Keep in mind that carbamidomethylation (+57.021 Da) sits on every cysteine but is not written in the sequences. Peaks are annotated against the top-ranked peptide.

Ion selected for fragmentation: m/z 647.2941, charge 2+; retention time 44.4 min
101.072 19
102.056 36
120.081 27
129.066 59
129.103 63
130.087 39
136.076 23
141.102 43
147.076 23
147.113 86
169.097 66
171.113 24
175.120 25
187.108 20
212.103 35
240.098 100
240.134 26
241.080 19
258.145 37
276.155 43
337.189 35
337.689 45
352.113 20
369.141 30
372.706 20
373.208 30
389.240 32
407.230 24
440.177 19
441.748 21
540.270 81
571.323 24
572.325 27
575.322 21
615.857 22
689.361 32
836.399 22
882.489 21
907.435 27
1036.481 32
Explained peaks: 147.113: y_1; 276.155: y_2; 389.240: y_3; 575.322: y_4; 689.361: y_5; 836.399: y_6; 907.435: y_7; 1036.481: y_8; 129.103: y_1-H2O; 130.087: y_1-NH3; 258.145: y_2-H2O; 240.098: b_2-H2O; 241.080: b_2-NH3; 369.141: b_3-H2O; 440.177: b_4-H2O; 102.056: a_1; 101.072: immonium Q
Assignment: EQEAM[Oxidation]NWLEK - 99%
Chemical formula: C55H84N14O20S
Error: +2.3 ppm
Bond coverage: 8 of 9
Protein match: Proteasome subunit alpha type (Esi_0188_0013, D7FPB2)
Precursor neutral mass: 1292.574 Da
Order not fixed by the main ion series: E1-Q2

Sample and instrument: Biological source: Ectocarpus siliculosus. Experimental condition: strain: Ec32; material: histones from isolated nuclei; extract: acid-extracted histones, SDS-PAGE gel band, protease digest. Enzyme used for proteolysis: trypsin. The instrument in this experiment was Q Exactive HF-X; ions were fragmented by HCD.